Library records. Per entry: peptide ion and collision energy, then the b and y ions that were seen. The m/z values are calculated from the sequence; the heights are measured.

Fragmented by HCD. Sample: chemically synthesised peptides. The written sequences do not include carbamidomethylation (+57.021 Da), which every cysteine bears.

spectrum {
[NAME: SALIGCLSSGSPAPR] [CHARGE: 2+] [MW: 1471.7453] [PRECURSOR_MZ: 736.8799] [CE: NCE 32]
MZ        abundance annotation
-----------------------------
159.076   11        b2
175.119   2         y1
272.160   50        b3
385.245   5         b4
440.262   12        y4
442.266   2         b5
516.251   1         y10^2
527.294   5         y5
584.315   11        y6
601.303   2         y12^2
602.297   2         b6
671.347   17        y7
758.379   39        y8
871.463   22        y9
1031.494  21        y10
1088.515  100       y11
1201.588  21        b13
1314.683  2         y13
}

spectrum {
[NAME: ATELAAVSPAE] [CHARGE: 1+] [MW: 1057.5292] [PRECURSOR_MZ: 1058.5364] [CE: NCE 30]
MZ        abundance annotation
-----------------------------
173.092   7         b2
302.135   21        b3
316.150   97        y3
403.182   78        y4
415.219   36        b4
486.256   69        b5
502.251   9         y5
557.293   100       b6
573.288   22        y6
644.325   25        y7
656.361   26        b7
743.393   15        b8
}

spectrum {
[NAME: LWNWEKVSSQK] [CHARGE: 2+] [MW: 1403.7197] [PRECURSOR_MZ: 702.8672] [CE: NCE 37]
MZ        abundance annotation
-----------------------------
147.113   38        y1
275.171   14        y2
300.171   100       b2
338.703   1         y6^2
362.203   35        y3
414.214   41        b3
449.235   89        y4
496.264   12        y8^2
522.269   1         b8^2
548.304   66        y5
553.285   19        y9^2
600.293   5         b4
646.325   13        y10^2
676.399   65        y6
729.336   2         b5
805.441   69        y7
857.430   2         b6
956.499   6         b7
991.521   52        y8
1043.531  2         b8
1105.564  65        y9
1291.643  4         y10
}